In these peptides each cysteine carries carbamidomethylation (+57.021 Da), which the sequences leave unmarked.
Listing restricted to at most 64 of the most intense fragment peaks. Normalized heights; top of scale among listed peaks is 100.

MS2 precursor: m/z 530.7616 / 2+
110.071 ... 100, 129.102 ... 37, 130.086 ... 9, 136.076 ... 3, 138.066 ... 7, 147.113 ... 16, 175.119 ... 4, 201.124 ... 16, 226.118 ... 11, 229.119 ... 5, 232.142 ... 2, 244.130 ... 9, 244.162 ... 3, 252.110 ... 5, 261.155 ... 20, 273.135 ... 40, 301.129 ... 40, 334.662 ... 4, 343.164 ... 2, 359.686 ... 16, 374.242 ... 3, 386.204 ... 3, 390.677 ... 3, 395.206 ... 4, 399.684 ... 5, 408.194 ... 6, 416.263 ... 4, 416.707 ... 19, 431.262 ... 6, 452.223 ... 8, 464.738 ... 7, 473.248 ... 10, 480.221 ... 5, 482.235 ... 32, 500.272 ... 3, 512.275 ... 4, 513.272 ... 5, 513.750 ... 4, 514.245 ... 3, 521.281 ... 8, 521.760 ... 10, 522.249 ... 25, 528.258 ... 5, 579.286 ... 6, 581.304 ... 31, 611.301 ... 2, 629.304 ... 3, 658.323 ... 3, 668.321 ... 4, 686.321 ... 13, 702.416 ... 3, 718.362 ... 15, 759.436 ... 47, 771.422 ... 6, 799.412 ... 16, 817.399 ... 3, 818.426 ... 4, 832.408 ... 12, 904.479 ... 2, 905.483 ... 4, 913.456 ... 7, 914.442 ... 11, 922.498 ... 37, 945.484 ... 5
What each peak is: Imm-H at 110.071, Imm-Y at 136.076, y1 at 175.119, a2 at 201.124, b2 at 229.119, y2 at 232.142, int(NH) at 252.110, b3 at 343.164, y6^2 at 359.686, y3 at 395.206, y7-17^2 at 408.194, y7^2 at 416.707, a4 at 452.223, y8-17^2 at 464.738, y8^2 at 473.248, b4 at 480.221, y4 at 482.235, precursor-18^2 at 521.760, precursor-17^2 at 522.249, b5 at 579.286, y5 at 581.304, y6 at 718.362, y7 at 832.408, y8 at 945.484
Likeliest peptide: N[Deamidated]LNHVSYGR
Conf.: 99%
Next best: none found
Molecular formula: C45H69N15O15 | Calculated monoisotopic mass: 1059.5098 Da | Precursor error: -1.0 ppm | Bond coverage: 8 of 8 | Neutral mass: 1059.509 Da

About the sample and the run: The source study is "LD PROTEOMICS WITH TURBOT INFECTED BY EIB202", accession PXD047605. The specimen is from Scophthalmus maximus. Recorded for this sample: material: liver lipid droplets; time: 48 hours post-injection; treatment: PBS injection (control). The enzyme used for digestion was trypsin. Note that the data were acquired on Q Exactive HF with HCD fragmentation.